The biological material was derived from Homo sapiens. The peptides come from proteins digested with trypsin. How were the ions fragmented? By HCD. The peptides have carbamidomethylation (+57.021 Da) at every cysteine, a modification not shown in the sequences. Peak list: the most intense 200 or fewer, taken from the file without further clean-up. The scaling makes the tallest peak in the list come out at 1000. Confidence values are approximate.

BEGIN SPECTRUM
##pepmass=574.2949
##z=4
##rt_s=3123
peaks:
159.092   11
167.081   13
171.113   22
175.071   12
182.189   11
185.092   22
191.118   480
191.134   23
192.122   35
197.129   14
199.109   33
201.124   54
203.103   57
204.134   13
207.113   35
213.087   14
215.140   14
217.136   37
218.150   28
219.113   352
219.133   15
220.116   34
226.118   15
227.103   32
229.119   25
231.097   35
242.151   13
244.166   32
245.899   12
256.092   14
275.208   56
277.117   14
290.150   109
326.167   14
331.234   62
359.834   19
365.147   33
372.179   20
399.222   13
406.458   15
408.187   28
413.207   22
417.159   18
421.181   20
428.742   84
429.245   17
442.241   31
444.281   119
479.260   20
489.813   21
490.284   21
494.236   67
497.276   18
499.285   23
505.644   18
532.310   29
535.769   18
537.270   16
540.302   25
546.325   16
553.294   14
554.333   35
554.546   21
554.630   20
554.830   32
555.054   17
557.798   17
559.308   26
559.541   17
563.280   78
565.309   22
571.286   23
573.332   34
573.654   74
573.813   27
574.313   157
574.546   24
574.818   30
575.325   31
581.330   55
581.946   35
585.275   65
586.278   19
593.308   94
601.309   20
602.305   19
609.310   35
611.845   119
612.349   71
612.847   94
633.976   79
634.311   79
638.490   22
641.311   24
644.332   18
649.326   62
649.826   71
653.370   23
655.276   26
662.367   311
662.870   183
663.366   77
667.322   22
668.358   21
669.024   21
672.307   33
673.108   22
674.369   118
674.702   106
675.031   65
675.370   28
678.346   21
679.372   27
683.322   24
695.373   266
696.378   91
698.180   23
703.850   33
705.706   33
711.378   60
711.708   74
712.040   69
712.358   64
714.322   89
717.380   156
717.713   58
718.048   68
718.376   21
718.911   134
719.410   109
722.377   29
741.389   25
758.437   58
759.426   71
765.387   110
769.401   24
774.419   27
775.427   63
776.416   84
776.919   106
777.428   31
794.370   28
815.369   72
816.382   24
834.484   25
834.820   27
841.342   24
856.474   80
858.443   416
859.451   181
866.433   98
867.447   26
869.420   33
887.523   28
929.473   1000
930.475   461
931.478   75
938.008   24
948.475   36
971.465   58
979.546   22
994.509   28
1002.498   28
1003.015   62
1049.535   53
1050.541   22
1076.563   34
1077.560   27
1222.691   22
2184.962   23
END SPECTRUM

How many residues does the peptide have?
Peptide length = 19 residues.

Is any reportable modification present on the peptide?
Reportable modification: yes; carbamylation on the N-terminus.

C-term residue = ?
The residue is lysine (K).

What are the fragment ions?
256.092 b2-H2O; 275.208 y2; 372.179 b6++; 421.181 b7-NH3++; 489.813 y8++; 554.333 y9++; 554.830 y9++ 13C; 611.845 y10++; 612.349 y10++ 13C; 612.847 y10++ 13C2; 653.370 y11-H2O++; 655.276 b5-NH3; 662.367 y11++; 662.870 y11++ 13C; 672.307 b5; 674.369 y17+++; 674.702 y17+++ 13C; 675.031 y17+++ 13C2; 675.370 y17+++ 13C3; 717.380 y18+++; 717.713 y18+++ 13C; 718.048 y18+++ 13C2; 718.376 y18+++ 13C3; 718.911 y12++; 719.410 y12++ 13C; 776.416 y13++; 776.919 y13++ 13C; 841.342 b7-NH3; 938.008 y16-H2O++; 971.465 b8; 1222.691 y10

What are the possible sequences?
* [Carbamyl]-TEQRNADLTDETSRLFVKK - 90%

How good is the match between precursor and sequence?
By calculation the m/z is 574.2988, which means an error of -6.9 ppm.

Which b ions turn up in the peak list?
b5, b6 and b8.

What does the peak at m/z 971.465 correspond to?
m/z: 971.465 | Ion: b8 | Description: the first 8 residues (TEQRNADL), charge 1+

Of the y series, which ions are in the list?
y2, y8, y9, y10, y11, y12, y13, y17 and y18.